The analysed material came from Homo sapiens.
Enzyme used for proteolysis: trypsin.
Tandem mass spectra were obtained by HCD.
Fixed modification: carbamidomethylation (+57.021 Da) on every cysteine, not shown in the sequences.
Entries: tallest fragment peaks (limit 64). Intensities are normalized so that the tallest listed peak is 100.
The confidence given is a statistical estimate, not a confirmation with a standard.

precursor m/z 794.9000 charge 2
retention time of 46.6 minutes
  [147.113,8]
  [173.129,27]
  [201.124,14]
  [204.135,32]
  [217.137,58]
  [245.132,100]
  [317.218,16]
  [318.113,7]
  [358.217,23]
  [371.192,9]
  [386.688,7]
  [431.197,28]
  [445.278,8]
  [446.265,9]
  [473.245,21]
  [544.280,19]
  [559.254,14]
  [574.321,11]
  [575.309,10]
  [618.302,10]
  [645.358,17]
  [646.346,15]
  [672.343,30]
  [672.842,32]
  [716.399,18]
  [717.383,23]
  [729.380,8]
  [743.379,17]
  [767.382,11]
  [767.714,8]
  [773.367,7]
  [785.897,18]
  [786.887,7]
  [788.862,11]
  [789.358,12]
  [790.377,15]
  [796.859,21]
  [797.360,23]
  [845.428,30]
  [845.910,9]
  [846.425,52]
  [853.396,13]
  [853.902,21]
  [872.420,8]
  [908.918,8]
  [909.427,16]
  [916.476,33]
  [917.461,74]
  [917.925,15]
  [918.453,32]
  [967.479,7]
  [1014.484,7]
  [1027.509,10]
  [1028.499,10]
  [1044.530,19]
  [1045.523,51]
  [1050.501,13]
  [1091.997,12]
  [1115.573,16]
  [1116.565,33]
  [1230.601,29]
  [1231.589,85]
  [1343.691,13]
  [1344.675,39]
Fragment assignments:
147.113  y1 +K
204.135  y2 +G
317.218  y3 +L
446.265  y4 +Q[+0.9840]
575.309  y5 +E
646.346  y6 +A
717.383  y7 +A
846.425  y8 +E
917.461  y9 +A
1045.523  y10 +Q
1116.565  y11 +A
1231.589  y12 +D
1344.675  y13 +I
672.842  y13^2
729.380  y14^2 +L
245.132  b2 +ML
358.217  b3 +I
473.245  b4 +D
544.280  b5 +A
672.343  b6 +Q
743.379  b7 +A
872.420  b8 +E
1014.484  b10 +AA
1027.509  y10-H2O
1028.499  y10-NH3
217.137  a2
785.897  precursor-H2O^2
Rank 1: MLIDAQAEAAEQ[+0.9840]LGK [99%]
Modified residues: deamidation on Q12
Precursor error: +2.5 ppm
Protein match: Rap1 GTPase-GDP dissociation stimulator 1 (RAP1GDS1, P52306)
Residues: 428-442
Taxon: Homo sapiens
Measured neutral mass: 1587.785 Da
Residues whose order the peaks leave open: none